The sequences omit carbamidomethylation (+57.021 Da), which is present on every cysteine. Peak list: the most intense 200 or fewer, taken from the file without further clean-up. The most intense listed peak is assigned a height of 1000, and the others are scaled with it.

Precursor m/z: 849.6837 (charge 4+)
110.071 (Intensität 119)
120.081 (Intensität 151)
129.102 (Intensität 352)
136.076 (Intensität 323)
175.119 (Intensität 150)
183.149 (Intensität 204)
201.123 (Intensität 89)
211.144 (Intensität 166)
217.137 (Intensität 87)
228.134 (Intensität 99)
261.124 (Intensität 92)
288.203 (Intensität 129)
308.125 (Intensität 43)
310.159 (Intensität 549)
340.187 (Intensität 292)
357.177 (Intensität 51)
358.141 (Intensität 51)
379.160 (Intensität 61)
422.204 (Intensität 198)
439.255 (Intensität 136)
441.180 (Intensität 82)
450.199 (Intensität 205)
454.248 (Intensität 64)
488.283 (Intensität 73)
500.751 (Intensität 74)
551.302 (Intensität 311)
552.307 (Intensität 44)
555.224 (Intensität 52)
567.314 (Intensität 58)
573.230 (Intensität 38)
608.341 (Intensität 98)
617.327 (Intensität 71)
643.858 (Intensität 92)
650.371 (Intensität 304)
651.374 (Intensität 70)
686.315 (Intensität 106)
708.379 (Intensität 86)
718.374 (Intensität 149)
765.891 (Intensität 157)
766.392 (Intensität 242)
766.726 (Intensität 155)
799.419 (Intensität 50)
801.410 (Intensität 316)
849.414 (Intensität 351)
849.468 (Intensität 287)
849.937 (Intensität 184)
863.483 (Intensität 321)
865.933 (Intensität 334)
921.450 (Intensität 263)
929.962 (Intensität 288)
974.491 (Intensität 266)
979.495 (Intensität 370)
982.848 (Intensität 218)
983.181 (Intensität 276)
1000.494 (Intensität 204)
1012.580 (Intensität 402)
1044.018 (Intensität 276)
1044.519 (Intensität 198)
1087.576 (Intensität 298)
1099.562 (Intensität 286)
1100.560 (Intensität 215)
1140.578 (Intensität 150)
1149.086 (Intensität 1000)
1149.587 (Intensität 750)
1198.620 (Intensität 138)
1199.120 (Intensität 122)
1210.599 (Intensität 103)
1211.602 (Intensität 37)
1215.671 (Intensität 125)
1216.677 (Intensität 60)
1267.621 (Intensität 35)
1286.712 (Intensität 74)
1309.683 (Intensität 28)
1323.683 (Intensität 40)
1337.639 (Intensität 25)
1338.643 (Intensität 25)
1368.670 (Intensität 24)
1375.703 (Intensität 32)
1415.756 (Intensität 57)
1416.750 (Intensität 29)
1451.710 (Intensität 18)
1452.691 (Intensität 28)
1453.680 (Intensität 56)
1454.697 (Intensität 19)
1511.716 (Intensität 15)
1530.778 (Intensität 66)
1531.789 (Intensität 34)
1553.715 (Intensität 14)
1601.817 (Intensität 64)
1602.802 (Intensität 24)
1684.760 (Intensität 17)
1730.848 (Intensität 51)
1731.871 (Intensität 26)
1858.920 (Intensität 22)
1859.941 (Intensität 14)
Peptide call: AASGYPVK(bio)VPLEVQEADEAKLQQTEAELR
P(correct): 90%
Molecular formula: C148H239N39O50S
Precursor error: -0.6 ppm
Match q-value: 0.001
Order not shown by the fragments: A1-Y5, P6-V7, P10-L11, A26-E27
Interpreted peaks:
136.076: imm. Y
175.119: y1
183.149: PL-CO internal
211.144: PL internal
228.134: VQ internal
261.124: YP internal
288.203: y2
308.125: SGY internal
340.187: PLE internal
357.177: EVQ internal
379.160: ASGY internal
422.204: a5
439.255: VPLE internal
450.199: b5
454.248: VK(bio) internal
488.283: y4
500.751: b8++
551.302: PVK(bio) internal
552.307: PVK(bio) internal 13C
567.314: PLEVQ internal
608.341: y10++
617.327: y5
643.858: y11++
650.371: PVK(bio)V internal
651.374: PVK(bio)V internal 13C
708.379: y12++
718.374: y6
765.891: y13++
766.392: y20+++
766.726: y20+++ 13C
799.419: y21+++
801.410: y14++
865.933: y15++
921.450: y16-NH3++
929.962: y16++
974.491: y8
979.495: y17++
982.848: y24+++
983.181: y24+++ 13C
1000.494: b8
1044.018: y18++
1044.519: y18++ 13C
1087.576: y9
1099.562: b9
1100.560: b9 13C
1140.578: y20-NH3++
1149.086: y20++
1149.587: y20++ 13C
1198.620: y21++
1199.120: y21++ 13C
1215.671: y10
1216.677: y10 13C
1286.712: y11
1375.703: y22++
1415.756: y12
1416.750: y12 13C
1530.778: y13
1531.789: y13 13C
1601.817: y14
1730.848: y15
1858.920: y16

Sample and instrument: Source species: Homo sapiens. The protein sample was treated with trypsin for digestion. Fragmentation technique: HCD.